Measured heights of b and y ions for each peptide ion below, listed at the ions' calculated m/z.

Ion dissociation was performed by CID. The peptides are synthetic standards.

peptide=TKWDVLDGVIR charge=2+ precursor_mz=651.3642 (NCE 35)
1072.579:100 <y9>
886.499:42 <y8>
444.293:32 <y4>
672.404:31 <y6>
771.472:21 <y7>
858.436:18 <b7>
559.320:16 <y5>
630.325:15 <b5>
416.229:15 <b3>
230.150:14 <b2>
531.256:10 <b4>
743.409:8 <b6>
1127.609:4 <b10>
1014.525:3 <b9>
288.203:3 <y2>
536.793:1 <y9^2>
458.232:1 <b8^2>
387.271:1 <y3>
372.208:1 <b6^2>
915.457:1 <b8>
564.308:1 <b10^2>
443.753:1 <y8^2>
507.766:1 <b9^2>
386.240:1 <y7^2>
280.164:1 <y5^2>
1200.674:1 <y10>

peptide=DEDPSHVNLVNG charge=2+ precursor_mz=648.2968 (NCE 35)
1106.511:100 <b10>
610.781:60 <b11^2>
553.759:35 <b10^2>
1007.443:31 <b9>
590.783:11 <y11^2>
936.490:10 <y9>
190.082:8 <y2>
894.359:7 <b8>
504.225:7 <b9^2>
289.151:6 <y3>
615.346:6 <y6>
360.104:6 <b3>
516.278:5 <y5>
780.316:5 <b7>
1051.517:5 <y10>
526.262:3 <y10^2>
402.235:3 <y4>
245.077:3 <b2>
544.189:3 <b5>
681.247:2 <b6>
752.405:1 <y7>
839.437:1 <y8>
420.222:1 <y8^2>
341.127:1 <b6^2>
1180.559:1 <y11>
457.157:1 <b4>
447.683:1 <b8^2>
1220.554:1 <b11>

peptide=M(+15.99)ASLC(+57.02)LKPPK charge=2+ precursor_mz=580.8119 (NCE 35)
341.218:100 <y3>
820.406:34 <b7>
742.428:22 <y6>
942.544:22 <y8>
692.311:17 <b6>
469.313:17 <y4>
855.512:16 <y7>
244.166:14 <y2>
219.080:13 <b2>
471.776:8 <y8^2>
917.458:5 <b8>
1014.511:5 <b9>
507.294:5 <y9^2>
507.759:5 <b9^2>
306.112:4 <b3>
1013.581:4 <y9>
419.196:3 <b4>
428.260:2 <y7^2>
371.718:2 <y6^2>
459.233:1 <b8^2>